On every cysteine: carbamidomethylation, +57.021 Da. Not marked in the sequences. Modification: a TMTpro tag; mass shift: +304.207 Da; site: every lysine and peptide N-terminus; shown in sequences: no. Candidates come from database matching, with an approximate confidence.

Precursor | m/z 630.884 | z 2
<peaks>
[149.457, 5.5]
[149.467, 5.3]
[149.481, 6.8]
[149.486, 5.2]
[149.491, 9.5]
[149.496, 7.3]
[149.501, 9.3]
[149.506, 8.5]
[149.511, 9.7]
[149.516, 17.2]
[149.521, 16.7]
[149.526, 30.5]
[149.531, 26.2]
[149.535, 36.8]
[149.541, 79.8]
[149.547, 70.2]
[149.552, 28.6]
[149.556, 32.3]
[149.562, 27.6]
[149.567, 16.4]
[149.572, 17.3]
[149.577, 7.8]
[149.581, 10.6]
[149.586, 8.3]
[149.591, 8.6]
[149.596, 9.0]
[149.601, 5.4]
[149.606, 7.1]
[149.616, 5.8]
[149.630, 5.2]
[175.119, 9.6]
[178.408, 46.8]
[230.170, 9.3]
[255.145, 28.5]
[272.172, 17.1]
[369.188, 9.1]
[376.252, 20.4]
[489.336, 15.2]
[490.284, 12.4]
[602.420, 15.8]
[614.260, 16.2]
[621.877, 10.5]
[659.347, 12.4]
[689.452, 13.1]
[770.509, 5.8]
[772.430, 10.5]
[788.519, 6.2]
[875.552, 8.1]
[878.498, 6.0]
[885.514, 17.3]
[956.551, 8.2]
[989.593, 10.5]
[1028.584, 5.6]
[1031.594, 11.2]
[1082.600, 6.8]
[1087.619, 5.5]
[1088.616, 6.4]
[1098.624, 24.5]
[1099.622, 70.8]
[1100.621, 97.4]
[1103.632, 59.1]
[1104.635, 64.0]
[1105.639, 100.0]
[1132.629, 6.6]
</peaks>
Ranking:
1. ALISVSNPR | 99%
Molecular formula: C49[13C]7H98N14[15N]2O16 | Intensity explained: 16% | Cleavages seen: 8 of 8 | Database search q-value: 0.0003 | Protein: 26S proteasome non-ATPase regulatory subunit 2 (PSMD2, Q13200) | Residues: 695-703 | Protein's organism: Homo sapiens | Order not fixed by the main ion series: none
Matched peaks:
<peaks>
[149.457, 5.5] "?"
[149.467, 5.3] "?"
[149.481, 6.8] "?"
[149.486, 5.2] "?"
[149.491, 9.5] "?"
[149.496, 7.3] "?"
[149.501, 9.3] "?"
[149.506, 8.5] "?"
[149.511, 9.7] "?"
[149.516, 17.2] "?"
[149.521, 16.7] "?"
[149.526, 30.5] "?"
[149.531, 26.2] "?"
[149.535, 36.8] "?"
[149.541, 79.8] "?"
[149.547, 70.2] "?"
[149.552, 28.6] "?"
[149.556, 32.3] "?"
[149.562, 27.6] "?"
[149.567, 16.4] "?"
[149.572, 17.3] "?"
[149.577, 7.8] "?"
[149.581, 10.6] "?"
[149.586, 8.3] "?"
[149.591, 8.6] "?"
[149.596, 9.0] "?"
[149.601, 5.4] "?"
[149.606, 7.1] "?"
[149.616, 5.8] "?"
[149.630, 5.2] "?"
[175.119, 9.6] "y1"
[178.408, 46.8] "?"
[230.170, 9.3] "?"
[255.145, 28.5] "y2-NH3"
[272.172, 17.1] "y2"
[369.188, 9.1] "y3-NH3"
[376.252, 20.4] "b1"
[489.336, 15.2] "b2"
[490.284, 12.4] "?"
[602.420, 15.8] "b3"
[614.260, 16.2] "?"
[621.877, 10.5] "p-H2O^2"
[659.347, 12.4] "y6"
[689.452, 13.1] "b4"
[770.509, 5.8] "b5-H2O"
[772.430, 10.5] "y7"
[788.519, 6.2] "b5"
[875.552, 8.1] "b6"
[878.498, 6.0] "?"
[885.514, 17.3] "y8"
[956.551, 8.2] "?"
[989.593, 10.5] "b7"
[1028.584, 5.6] "?"
[1031.594, 11.2] "?"
[1082.600, 6.8] "?"
[1087.619, 5.5] "?"
[1088.616, 6.4] "?"
[1098.624, 24.5] "?"
[1099.622, 70.8] "?"
[1100.621, 97.4] "?"
[1103.632, 59.1] "?"
[1104.635, 64.0] "?"
[1105.639, 100.0] "?"
[1132.629, 6.6] "?"
</peaks>

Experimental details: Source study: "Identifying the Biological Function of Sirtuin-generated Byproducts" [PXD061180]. Species of origin: Homo sapiens. The sample: strain: HCT116; material: cell lysate; extract: soluble fraction after 48-58 °C heat gradient; multiplexed treatments: water control, O-acetyl-ADP-ribose, ADP-ribose, nicotinamide, NAD, AMP (1 mM each). The enzyme used for digestion was trypsin. Fragment spectra were generated by HCD and measured on Orbitrap Fusion Lumos.